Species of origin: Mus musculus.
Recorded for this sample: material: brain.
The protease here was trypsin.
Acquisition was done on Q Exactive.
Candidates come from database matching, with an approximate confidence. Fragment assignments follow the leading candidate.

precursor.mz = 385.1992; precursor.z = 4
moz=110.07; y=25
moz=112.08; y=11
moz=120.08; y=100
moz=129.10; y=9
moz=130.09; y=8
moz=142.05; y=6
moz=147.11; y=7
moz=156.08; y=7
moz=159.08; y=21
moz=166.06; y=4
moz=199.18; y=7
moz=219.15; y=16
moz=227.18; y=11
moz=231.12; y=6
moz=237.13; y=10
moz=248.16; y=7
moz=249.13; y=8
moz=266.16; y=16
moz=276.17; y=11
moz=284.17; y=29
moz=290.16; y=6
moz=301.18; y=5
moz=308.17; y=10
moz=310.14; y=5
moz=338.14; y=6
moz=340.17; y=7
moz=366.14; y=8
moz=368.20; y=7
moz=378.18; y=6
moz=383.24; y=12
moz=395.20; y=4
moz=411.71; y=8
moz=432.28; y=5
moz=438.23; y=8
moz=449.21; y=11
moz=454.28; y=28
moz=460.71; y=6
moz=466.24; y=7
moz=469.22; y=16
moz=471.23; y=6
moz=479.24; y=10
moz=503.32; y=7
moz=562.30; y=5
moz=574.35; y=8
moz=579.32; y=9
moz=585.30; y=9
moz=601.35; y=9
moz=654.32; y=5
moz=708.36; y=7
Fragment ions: 110.07 [imm H], 120.08 [imm F], 129.10 [y1-18], 130.09 [y1-17], 147.11 [y1], 237.13 [int(VH)], 249.13 [b2-17], 266.16 [b2], 284.17 [y2], 290.16 [b5^2+], 301.18 [y5^2+], 308.17 [int(AVH)], 338.14 [int(HEA)], 378.18 [b3-17], 383.24 [y3], 395.20 [b3], 411.71 [b7^2+], 449.21 [b4-17], 454.28 [y4], 460.71 [b8-17^2+], 466.24 [b4], 469.22 [b8^2+], 471.23 [y8-18^2+], 562.30 [b5-17], 601.35 [y5], 708.36 [b6]
Proposed sequence: KHEALENDFAVHK
Estimated probability: 99%
Competing matches: n/a
Modified residues: none
Error: -0.5 ppm
Explained intensity: 65%
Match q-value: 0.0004
Measured neutral mass: 1536.768 Da
Order not fixed by the main ion series: K1-H2